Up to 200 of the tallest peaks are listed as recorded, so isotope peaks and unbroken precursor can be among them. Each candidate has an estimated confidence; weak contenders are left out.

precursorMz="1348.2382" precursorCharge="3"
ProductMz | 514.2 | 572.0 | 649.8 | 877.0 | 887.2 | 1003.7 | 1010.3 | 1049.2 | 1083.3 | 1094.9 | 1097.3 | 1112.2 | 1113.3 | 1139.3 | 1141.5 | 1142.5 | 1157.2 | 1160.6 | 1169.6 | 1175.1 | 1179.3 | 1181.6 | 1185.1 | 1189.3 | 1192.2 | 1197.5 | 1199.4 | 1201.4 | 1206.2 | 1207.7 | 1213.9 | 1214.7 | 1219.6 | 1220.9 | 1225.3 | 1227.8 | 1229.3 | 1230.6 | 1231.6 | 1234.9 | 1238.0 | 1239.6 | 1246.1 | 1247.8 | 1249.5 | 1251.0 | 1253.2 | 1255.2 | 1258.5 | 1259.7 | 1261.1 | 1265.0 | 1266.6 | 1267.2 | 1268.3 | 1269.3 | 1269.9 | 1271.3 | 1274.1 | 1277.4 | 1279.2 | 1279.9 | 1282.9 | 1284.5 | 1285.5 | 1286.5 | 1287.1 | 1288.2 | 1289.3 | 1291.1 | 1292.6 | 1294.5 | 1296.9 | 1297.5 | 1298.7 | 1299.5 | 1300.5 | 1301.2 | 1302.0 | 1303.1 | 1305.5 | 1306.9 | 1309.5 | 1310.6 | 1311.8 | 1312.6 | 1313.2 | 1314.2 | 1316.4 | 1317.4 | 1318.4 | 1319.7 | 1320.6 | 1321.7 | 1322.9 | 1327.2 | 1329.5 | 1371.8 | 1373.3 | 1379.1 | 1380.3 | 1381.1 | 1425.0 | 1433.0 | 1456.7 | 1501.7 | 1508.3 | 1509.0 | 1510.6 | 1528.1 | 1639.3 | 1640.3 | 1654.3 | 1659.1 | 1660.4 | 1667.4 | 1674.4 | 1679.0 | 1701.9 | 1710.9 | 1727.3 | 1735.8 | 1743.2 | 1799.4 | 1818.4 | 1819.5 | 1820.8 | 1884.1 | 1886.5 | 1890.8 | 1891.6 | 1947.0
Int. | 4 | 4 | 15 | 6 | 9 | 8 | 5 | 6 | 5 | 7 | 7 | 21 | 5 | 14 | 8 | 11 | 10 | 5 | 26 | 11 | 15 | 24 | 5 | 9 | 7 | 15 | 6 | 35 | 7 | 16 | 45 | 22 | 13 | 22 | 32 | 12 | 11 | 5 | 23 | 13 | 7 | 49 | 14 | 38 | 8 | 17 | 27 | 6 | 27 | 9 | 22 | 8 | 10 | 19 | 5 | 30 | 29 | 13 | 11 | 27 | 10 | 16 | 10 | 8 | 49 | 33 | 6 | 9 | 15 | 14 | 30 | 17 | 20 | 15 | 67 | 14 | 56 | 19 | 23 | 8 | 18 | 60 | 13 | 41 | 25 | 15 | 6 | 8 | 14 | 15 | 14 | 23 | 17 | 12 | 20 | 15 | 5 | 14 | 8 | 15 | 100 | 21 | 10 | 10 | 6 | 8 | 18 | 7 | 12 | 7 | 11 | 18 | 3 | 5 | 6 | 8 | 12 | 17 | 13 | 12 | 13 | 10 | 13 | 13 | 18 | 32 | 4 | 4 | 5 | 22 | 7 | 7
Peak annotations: y4 at 514.2; y19(2+) at 1112.2; y20-H2O(2+) at 1160.6; y20(2+) at 1169.6; y10 at 1213.9; y10 iso1 at 1214.7; y21(2+) at 1251.0; b11-H2O at 1266.6; b11 at 1284.5; y25(2+) at 1509.0; y27(2+) at 1639.3; y31(2+) at 1819.5; b32(2+) at 1890.8
Shortlist:
  YIQTDSGPYC[+57.0215]VPC[+57.0215]YDN[+0.9840]TFANTC[+57.0215]AEC[+57.0215]QQLIGHDSR with an M+1 precursor	45%
Measured neutral mass: 4041.693 Da (M+1 peak)

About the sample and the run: Proteolytic enzyme: trypsin. Precursor fragmentation: CID. The fragment scans are low resolution (about ±0.5 m/z).